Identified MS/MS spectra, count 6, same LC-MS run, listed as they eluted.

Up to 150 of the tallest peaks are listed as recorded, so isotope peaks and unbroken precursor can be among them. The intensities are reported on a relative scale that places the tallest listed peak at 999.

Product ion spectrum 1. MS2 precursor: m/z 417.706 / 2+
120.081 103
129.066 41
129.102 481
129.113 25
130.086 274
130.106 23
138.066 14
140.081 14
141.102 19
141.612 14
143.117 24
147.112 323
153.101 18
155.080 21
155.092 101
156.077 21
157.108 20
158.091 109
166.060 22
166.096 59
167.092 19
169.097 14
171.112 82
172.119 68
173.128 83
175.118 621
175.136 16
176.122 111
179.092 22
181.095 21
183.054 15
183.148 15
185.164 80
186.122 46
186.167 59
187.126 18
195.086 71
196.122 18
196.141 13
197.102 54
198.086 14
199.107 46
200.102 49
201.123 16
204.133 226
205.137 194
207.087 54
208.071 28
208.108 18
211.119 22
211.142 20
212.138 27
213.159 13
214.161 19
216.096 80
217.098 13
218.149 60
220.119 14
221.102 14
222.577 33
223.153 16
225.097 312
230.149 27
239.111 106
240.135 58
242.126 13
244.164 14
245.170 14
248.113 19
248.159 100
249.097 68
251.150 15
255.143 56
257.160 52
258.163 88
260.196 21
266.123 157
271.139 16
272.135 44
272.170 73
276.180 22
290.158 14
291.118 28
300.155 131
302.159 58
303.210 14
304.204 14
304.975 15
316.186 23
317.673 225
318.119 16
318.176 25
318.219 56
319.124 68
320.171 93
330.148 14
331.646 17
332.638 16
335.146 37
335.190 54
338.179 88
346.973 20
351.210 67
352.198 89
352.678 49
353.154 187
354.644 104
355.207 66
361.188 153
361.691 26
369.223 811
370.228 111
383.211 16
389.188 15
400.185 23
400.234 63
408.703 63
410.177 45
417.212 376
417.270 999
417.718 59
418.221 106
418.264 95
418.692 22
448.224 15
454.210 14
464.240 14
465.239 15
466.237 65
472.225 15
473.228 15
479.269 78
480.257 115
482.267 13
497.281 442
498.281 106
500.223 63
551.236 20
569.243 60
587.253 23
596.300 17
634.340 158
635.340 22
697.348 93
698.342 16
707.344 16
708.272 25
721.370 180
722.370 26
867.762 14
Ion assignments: 120.081 = F immonium; 129.102 = y1-H2O; 130.086 = y1-NH3; 130.106 = y1-H2O M+1; 147.112 = y1; 211.119 = a2; 221.102 = b2-H2O; 230.149 = y2-H2O; 239.111 = b2; 248.159 = y2; 335.146 = b3-H2O; 335.190 = y3; 353.154 = b3; 408.703 = parent-H2O^2; 472.225 = a4; 500.223 = b4; 569.243 = b5-H2O; 587.253 = b5; 596.300 = y5; 697.348 = y6
Best candidate: HTNFSTK
Certainty: 98%
Modifications: none | Chemical formula: C36H55N11O12 | Precursor neutral mass: 833.397 Da

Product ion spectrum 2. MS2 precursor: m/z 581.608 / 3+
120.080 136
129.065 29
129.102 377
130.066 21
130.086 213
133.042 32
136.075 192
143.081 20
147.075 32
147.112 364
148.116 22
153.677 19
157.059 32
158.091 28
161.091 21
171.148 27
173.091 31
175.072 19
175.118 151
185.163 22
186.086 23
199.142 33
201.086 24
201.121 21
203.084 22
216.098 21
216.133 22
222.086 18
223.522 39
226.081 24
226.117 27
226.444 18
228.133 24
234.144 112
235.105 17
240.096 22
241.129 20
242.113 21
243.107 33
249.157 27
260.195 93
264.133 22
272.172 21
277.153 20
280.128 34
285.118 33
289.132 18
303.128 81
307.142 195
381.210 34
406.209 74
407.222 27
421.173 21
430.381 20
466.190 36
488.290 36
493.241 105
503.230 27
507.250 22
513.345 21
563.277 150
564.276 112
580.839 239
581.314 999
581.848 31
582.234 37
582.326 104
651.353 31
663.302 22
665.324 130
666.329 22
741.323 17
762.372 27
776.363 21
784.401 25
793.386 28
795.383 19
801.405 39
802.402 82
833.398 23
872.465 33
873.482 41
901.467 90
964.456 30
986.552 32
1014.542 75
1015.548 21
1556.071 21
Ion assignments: 129.102 = y1-H2O; 130.086 = y1-NH3; 133.042 = C(cam) immonium; 136.075 = Y immonium; 147.075 = a2; 147.112 = y1; 148.116 = y1 M+1; 157.059 = b2-H2O; 175.072 = b2; 285.118 = b3-H2O; 289.132 = y2-H2O; 303.128 = b3; 307.142 = y2; 406.209 = y3; 466.190 = b4; 493.241 = y4; 665.324 = y6; 666.329 = y6 M+1; 776.363 = y7-NH3; 793.386 = y7
Best candidate: SSQYLNQQQTASVC(cam)K isolated at M+1
Certainty: 98%
Modifications: carbamidomethylation on C14 | Chemical formula: C71H116N22O27S | Precursor neutral mass: 1741.802 Da (M+1 peak)

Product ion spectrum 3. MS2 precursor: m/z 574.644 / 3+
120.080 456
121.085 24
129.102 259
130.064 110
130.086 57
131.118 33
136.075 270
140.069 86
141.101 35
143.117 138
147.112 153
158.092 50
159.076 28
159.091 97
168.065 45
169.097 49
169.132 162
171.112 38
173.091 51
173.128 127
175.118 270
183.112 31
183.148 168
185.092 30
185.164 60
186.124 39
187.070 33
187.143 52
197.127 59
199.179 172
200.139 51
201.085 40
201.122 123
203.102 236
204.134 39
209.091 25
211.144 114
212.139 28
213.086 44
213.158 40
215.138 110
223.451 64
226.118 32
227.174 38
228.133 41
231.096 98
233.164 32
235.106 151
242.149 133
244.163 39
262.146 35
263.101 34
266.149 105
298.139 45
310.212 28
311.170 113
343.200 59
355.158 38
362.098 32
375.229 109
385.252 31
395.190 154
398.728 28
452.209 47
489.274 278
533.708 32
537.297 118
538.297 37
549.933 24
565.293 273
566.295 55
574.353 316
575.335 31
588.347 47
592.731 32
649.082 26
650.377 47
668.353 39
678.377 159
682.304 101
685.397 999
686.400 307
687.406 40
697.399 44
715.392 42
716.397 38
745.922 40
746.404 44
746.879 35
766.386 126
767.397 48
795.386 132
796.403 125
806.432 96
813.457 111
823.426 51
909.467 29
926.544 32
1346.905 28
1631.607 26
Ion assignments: 158.092 = y1-NH3; 175.118 = y1; 203.102 = a2; 213.086 = b2-H2O; 231.096 = b2; 262.146 = y2; 266.149 = PPA internal; 298.139 = PAE internal; 311.170 = PVN internal; 343.200 = y6^2; 355.158 = PAEG internal; 375.229 = y3; 395.190 = EPPA internal; 489.274 = y4; 565.293 = PPAEGL internal; 566.295 = PPAEGL internal M+1; 588.347 = y5; 682.304 = b7; 685.397 = y6; 686.400 = y6 M+1; 687.406 = y6 M+2; 697.399 = y13^2; 745.922 = y14^2; 795.386 = b8; 813.457 = y7; 926.544 = y8
Best candidate: TEPPAEGLLQPVNLSR isolated at M+1
Certainty: 99%
Modifications: none | Chemical formula: C75H125N21O25 | Precursor neutral mass: 1720.910 Da (M+1 peak)

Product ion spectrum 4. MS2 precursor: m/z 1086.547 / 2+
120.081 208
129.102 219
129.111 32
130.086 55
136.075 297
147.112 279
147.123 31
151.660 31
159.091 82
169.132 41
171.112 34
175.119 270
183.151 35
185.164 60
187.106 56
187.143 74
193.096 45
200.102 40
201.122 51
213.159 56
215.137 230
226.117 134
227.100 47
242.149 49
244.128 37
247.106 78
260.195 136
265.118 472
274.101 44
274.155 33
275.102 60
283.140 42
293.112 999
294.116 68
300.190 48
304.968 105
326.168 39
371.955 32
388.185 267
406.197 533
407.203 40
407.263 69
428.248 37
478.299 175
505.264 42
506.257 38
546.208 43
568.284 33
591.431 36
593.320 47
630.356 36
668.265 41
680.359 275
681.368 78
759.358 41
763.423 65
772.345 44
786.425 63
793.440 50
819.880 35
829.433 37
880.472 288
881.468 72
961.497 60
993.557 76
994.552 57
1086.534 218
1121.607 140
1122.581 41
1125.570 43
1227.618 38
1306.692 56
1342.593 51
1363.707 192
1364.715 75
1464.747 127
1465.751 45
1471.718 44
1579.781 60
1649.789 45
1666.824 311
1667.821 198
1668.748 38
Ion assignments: 120.081 = F immonium; 129.102 = y1-H2O; 130.086 = y1-NH3; 136.075 = Y immonium; 147.112 = y1; 185.164 = LV-CO internal; 187.106 = VS internal; 201.122 = LS internal; 213.159 = LV internal; 242.149 = QL internal; 260.195 = y2; 265.118 = a2; 274.101 = DTG internal; 275.102 = b2-H2O; 293.112 = b2; 294.116 = b2 M+1; 300.190 = LVS internal; 388.185 = b3-H2O; 406.197 = b3; 407.203 = b3 M+1; 407.263 = y3; 478.299 = y4; 505.264 = b4; 593.320 = y5; 680.359 = y6; 681.368 = y6 M+1; 793.440 = y7; 880.472 = y8; 881.468 = y8 M+1; 993.557 = y9; 994.552 = y9 M+1; 1121.607 = y10; 1306.692 = y12; 1363.707 = y13; 1364.715 = y13 M+1; 1464.747 = y14; 1465.751 = y14 M+1; 1579.781 = y15; 1649.789 = y16-NH3; 1666.824 = y16; 1667.821 = y16 M+1
Best candidate: EYLVSDTGGQQLSISDAFIK isolated at M+1
Certainty: 99%
Modifications: none | Chemical formula: C96H151N23O34 | Precursor neutral mass: 2171.079 Da (M+1 peak)

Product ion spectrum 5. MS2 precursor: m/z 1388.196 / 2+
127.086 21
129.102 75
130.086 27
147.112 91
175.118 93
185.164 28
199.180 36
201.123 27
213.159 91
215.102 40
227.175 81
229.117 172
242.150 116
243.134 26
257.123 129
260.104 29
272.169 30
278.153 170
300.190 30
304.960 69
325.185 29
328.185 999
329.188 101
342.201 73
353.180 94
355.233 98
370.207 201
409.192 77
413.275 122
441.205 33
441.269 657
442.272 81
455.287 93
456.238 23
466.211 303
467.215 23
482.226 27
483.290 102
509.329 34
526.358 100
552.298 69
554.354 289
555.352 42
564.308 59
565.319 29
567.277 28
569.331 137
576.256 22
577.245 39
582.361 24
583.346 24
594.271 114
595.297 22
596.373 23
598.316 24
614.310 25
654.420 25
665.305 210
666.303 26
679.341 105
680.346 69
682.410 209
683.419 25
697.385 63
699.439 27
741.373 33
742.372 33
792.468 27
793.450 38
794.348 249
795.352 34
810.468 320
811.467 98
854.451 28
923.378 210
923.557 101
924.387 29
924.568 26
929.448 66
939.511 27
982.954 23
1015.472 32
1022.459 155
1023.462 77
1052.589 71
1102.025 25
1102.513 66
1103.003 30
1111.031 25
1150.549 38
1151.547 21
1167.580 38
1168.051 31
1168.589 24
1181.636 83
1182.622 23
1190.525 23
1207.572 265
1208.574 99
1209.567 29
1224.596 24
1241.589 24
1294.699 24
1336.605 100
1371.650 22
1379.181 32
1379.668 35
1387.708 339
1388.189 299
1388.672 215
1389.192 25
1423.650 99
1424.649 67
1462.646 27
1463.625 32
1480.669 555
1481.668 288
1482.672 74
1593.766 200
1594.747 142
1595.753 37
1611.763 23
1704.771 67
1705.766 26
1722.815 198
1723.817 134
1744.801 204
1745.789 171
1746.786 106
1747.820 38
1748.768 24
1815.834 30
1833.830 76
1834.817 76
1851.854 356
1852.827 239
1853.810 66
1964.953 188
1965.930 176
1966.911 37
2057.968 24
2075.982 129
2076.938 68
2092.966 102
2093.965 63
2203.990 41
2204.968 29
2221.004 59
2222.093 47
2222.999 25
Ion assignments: 129.102 = y1-H2O; 130.086 = y1-NH3; 147.112 = y1; 185.164 = VL-CO internal; 199.180 = LL-CO internal; 201.123 = a2; 213.159 = VL internal; 215.102 = DV internal; 227.175 = LL internal; 229.117 = b2; 242.150 = LQ internal; 243.134 = IE internal; 257.123 = QQ internal; 278.153 = y2; 300.190 = a3; 328.185 = b3; 329.188 = b3 M+1; 355.233 = LLQ internal; 370.207 = LQQ internal; 409.192 = y3; 413.275 = a4; 441.269 = b4; 442.272 = b4 M+1; 466.211 = y4; 467.215 = y4 M+1; 483.290 = LLQQ internal; 526.358 = a5; 554.354 = b5; 555.352 = b5 M+1; 577.245 = y5-NH3; 594.271 = y5; 654.420 = a6; 665.305 = y6; 666.303 = y6 M+1; 682.410 = b6; 683.419 = b6 M+1; 792.468 = b7-H2O; 793.450 = b7-NH3; 794.348 = y7; 795.352 = y7 M+1; 810.468 = b7; 811.467 = b7 M+1; 923.378 = y8; 923.557 = b8; 924.387 = y8 M+1; 924.568 = b8 M+1; 982.954 = y18^2; 1022.459 = y9; 1023.462 = y9 M+1; 1052.589 = b9; 1102.025 = y20-H2O^2; 1102.513 = y20-NH3^2; 1111.031 = y20^2; 1150.549 = y10; 1151.547 = y10 M+1; 1167.580 = y21^2; 1181.636 = b10; 1207.572 = y11; 1208.574 = y11 M+1; 1294.699 = b11; 1336.605 = y12; 1379.181 = parent-NH3^2; 1423.650 = y13; 1424.649 = y13 M+1; 1462.646 = y14-H2O; 1463.625 = y14-NH3; 1480.669 = y14; 1481.668 = y14 M+1; 1482.672 = y14 M+2; 1593.766 = y15; 1704.771 = y16-H2O; 1705.766 = y16-H2O M+1; 1722.815 = y16; 1723.817 = y16 M+1; 1833.830 = y17-H2O; 1851.854 = y17; 1964.953 = y18; 2075.982 = y19-NH3; 2092.966 = y19; 2093.965 = y19 M+1; 2203.990 = y20-NH3; 2221.004 = y20
Best candidate: IDVLLQQIEELGSEGKVEEAQGMMK isolated at M+1
Certainty: 99%
Modifications: none | Chemical formula: C118H200N30O42S2 | Precursor neutral mass: 2774.377 Da (M+1 peak)

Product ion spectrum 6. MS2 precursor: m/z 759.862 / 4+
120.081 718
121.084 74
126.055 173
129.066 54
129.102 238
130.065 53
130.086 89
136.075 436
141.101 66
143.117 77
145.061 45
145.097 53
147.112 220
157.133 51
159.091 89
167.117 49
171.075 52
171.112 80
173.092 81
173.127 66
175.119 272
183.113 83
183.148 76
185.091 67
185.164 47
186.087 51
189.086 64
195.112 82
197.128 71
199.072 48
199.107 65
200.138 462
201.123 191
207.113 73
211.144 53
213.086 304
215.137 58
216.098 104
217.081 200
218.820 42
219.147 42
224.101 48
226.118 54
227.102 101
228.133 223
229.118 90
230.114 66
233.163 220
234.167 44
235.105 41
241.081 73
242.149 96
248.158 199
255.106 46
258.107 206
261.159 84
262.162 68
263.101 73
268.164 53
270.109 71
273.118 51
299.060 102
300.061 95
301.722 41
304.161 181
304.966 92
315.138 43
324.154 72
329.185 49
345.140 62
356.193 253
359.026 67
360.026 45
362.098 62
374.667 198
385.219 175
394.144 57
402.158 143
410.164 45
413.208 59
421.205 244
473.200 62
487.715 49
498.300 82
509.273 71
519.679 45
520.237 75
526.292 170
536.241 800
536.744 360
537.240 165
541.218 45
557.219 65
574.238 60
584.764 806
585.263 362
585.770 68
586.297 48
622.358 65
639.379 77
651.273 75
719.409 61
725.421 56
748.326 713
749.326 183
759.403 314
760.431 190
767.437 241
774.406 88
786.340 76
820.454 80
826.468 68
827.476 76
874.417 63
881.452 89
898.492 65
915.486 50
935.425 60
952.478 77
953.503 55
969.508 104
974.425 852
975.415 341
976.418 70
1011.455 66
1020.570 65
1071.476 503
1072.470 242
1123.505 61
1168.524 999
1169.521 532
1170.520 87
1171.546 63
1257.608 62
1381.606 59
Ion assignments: 129.066 = AG internal; 143.117 = GL-CO internal; 145.061 = GS internal; 145.097 = TA-CO internal; 167.117 = PP-CO internal; 171.112 = GL internal; 173.092 = TA internal; 175.119 = y1; 185.091 = PD-CO internal; 186.087 = QG internal; 189.086 = SE-CO internal; 195.112 = PP internal; 197.128 = IT-H2O internal; 199.072 = SE-H2O internal; 199.107 = EP-CO internal; 200.138 = a2; 213.086 = PD internal; 215.137 = IT internal; 216.098 = SQ internal; 217.081 = SE internal; 227.102 = EP internal; 228.133 = b2; 230.114 = TAG internal; 242.149 = LQ internal; 255.106 = GSQ-H2O internal; 258.107 = QE internal; 273.118 = GSQ internal; 304.161 = y2; 324.154 = PPE internal; 345.140 = SQE internal; 356.193 = b3; 374.667 = y6^2; 385.219 = a4; 402.158 = GSQE internal; 413.208 = b4; 421.205 = PPPE internal; 487.715 = y8^2; 498.300 = a5; 509.273 = b5-NH3; 520.237 = y4; 526.292 = b5; 536.241 = y9^2; 536.744 = y9^2 M+1; 537.240 = y9^2 M+2; 584.764 = y10^2; 585.263 = y10^2 M+1; 585.770 = y10^2 M+2; 622.358 = b6-NH3; 639.379 = b6; 651.273 = y5; 748.326 = y6; 749.326 = y6 M+1; 767.437 = b7; 881.452 = b8-NH3; 952.478 = b9-NH3; 969.508 = b9; 974.425 = y8; 1071.476 = y9; 1072.470 = y9 M+1; 1168.524 = y10; 1169.521 = y10 M+1; 1170.520 = y10 M+2
Best candidate: NLQGLLQMAITAGSQEPDPPPEPMSEER isolated at M+1
Certainty: 98%
Modifications: none | Chemical formula: C128H207N35O46S2 | Precursor neutral mass: 3035.419 Da (M+1 peak)

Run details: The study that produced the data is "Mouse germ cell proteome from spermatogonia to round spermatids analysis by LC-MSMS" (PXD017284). This sample is of Mus musculus origin. Conditions of this sample: material: male germ cells; fraction: fraction 2. Proteolysis was carried out with trypsin. How were the spectra acquired? On Q Exactive HF, using HCD.